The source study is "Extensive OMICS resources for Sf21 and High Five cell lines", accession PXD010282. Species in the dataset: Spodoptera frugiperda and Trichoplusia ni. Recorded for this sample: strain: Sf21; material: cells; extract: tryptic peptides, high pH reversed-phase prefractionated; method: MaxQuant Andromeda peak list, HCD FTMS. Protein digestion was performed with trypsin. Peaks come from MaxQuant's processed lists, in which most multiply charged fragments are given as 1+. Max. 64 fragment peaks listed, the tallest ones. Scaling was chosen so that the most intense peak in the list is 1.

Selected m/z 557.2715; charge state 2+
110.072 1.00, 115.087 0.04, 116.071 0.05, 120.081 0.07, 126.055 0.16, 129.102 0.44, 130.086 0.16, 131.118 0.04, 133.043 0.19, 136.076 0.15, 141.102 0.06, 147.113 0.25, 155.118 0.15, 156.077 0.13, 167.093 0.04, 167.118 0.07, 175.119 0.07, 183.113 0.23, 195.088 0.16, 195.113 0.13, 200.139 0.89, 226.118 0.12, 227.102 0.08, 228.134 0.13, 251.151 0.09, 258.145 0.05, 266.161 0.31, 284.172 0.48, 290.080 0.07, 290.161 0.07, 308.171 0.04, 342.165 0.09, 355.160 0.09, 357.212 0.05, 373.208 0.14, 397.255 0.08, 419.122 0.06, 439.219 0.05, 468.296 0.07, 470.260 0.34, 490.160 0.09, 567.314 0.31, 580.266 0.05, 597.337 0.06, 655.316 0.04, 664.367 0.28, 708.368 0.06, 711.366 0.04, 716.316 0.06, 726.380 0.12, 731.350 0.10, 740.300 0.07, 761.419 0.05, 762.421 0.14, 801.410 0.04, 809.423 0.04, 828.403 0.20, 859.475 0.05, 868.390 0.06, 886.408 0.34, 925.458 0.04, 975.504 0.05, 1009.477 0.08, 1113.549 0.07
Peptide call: NLC(cam)EEALHK - 0.99
PTMs: carbamidomethylation on C3; Chemical formula: C46H76N14O16S; Backbone bonds with an ion: 7 of 8; Residues the ladder does not order: N1-L2
Identified fragments: 147.11 -> y1, 284.17 -> y2, 397.26 -> y3, 468.30 -> y4, 597.34 -> y5, 726.38 -> y6, 886.41 -> y7, 228.13 -> b2, 129.10 -> y1-H2O, 130.09 -> y1-NH3, 266.16 -> y2-H2O, 708.37 -> y6-H2O, 868.39 -> y7-H2O, 200.14 -> a2, 251.15 -> internal-LH, 290.08 -> internal-C(cam)E, 419.12 -> internal-C(cam)EE, 490.16 -> internal-C(cam)EEA, 110.07 -> immonium H, 133.04 -> immonium C(cam)